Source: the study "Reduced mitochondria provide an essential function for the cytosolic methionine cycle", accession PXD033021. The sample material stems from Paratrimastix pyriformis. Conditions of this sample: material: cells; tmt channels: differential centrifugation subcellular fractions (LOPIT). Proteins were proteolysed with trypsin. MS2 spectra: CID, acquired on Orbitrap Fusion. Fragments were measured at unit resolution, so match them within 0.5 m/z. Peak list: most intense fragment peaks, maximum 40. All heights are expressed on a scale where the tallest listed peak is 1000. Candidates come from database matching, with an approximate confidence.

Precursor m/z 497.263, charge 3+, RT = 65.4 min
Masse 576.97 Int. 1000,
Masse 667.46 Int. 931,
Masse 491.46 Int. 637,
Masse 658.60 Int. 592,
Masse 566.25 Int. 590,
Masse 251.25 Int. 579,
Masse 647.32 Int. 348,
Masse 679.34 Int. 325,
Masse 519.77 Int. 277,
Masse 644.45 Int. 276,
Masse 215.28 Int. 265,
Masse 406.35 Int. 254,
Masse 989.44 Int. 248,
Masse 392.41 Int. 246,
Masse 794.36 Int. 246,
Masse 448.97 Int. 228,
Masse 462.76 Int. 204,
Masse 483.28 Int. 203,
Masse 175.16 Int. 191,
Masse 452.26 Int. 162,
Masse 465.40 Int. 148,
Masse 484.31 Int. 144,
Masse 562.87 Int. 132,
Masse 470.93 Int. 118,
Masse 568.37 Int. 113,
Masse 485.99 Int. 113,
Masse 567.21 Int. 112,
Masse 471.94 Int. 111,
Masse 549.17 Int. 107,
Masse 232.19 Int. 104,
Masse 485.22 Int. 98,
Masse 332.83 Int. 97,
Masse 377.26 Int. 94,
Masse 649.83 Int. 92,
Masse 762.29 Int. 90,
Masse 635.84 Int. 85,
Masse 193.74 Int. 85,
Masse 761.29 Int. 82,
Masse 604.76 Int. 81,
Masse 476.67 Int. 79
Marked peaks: y1 = 175.16, y3 = 452.26, y4 = 566.25, y5 = 679.34, y7 = 989.44, b1++ = 193.74, b2++ = 251.25, b3++ = 332.83, b4++ = 406.35, b5++ = 462.76, b6++ = 519.77, b7++ = 576.97, b8++ = 658.60, b2-H2O = 483.28, b3-NH3 = 647.32, b4-NH3 = 794.36, parent-H2O+++ = 491.46, y4 isotope = 567.21
Sequences that fit:
1. (+229.16)-RDYFINNYR (99%)
Chemical formula: C65[13C]4H101N18[15N]O18 | Theoretical neutral mass: 1488.7677 Da | Explained intensity: 62% | Backbone bonds with an ion: 8 of 8 | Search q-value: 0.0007